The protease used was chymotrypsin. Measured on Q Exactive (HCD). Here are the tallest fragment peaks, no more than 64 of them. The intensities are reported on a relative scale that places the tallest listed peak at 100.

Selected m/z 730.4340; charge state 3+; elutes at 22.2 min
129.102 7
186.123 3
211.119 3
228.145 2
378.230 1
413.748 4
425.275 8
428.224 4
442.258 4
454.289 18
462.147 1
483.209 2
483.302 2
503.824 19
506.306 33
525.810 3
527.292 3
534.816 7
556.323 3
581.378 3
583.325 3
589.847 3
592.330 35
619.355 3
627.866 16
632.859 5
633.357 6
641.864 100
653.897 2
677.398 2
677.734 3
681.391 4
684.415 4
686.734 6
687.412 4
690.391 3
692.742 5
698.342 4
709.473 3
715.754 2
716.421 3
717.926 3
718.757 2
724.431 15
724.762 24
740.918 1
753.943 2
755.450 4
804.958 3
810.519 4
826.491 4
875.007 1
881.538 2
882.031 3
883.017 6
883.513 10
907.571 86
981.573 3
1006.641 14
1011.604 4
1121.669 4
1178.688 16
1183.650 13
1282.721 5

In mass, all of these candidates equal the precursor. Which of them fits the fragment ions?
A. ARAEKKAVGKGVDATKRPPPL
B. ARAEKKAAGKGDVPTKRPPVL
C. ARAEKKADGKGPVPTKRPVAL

Option B: ARAEKKAAGKGDVPTKRPPVL. Matched b and y ion counts: 9 for A, 36 for B and 9 for C.

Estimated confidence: confident
Marked peaks: 186.123 int GK; 211.119 b2-NH3; 228.145 b2; 378.230 b7 2+; 413.748 b8 2+; 425.275 y4; 428.224 b4; 442.258 b9 2+; 454.289 y8 2+; 483.302 int PTKR; 503.824 y9 2+; 506.306 b10 2+; 525.810 b11-H2O 2+; 534.816 b11 2+; 556.323 b5; 581.378 y5; 583.325 b12-H2O 2+; 589.847 y11 2+; 592.330 b12 2+; 632.859 b13-H2O 2+; 633.357 b13-NH3 2+; 641.864 b13 2+; 653.897 y12 2+; 681.391 b14-H2O 2+; 684.415 b6; 690.391 b14 2+; 709.473 y6; 717.926 y14 2+; 724.431 p-H2O 3+; 724.762 p-NH3 3+; 740.918 b15 2+; 755.450 b7; 804.958 b16 2+; 810.519 y7; 826.491 b8; 881.538 y17 2+; 883.017 b17 2+; 883.513 b9; 907.571 y8; 981.573 y19 2+; 1006.641 y9; 1011.604 b10; 1121.669 y10; 1178.688 y11; 1183.650 b12; 1282.721 b13